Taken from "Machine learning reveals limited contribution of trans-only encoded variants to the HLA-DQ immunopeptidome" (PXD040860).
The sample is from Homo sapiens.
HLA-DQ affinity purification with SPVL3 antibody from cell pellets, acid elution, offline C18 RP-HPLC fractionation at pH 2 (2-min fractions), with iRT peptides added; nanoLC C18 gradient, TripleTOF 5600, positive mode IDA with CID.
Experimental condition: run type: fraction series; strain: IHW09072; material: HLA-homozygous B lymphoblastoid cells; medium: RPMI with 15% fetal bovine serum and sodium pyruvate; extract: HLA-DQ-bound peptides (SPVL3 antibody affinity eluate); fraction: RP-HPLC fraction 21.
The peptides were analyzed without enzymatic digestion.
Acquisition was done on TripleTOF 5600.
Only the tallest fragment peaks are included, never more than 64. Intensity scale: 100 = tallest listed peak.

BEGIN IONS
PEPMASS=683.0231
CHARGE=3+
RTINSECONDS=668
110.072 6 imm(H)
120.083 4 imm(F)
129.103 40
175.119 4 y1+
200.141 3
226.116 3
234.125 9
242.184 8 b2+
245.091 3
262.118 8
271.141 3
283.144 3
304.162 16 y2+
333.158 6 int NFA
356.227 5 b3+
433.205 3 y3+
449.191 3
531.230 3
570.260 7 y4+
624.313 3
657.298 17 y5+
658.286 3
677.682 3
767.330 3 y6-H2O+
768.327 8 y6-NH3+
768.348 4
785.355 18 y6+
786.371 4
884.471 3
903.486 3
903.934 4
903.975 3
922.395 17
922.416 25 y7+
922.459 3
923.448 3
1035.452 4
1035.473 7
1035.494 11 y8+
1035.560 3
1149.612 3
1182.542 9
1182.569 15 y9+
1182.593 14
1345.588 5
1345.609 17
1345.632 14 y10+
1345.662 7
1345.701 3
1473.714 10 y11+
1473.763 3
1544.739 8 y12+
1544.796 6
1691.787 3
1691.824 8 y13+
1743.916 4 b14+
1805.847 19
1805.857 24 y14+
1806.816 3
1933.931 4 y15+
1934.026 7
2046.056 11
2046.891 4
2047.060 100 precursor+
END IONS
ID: LKNFAKYFLHQSHEER (prob. 99%)
Modified residues: none; Formula: C94H139N27O25; Theoretical neutral mass: 2046.0435 Da; Mass error: +1.9 ppm; Explained intensity: 56%; Backbone bonds with an ion: 15 of 15; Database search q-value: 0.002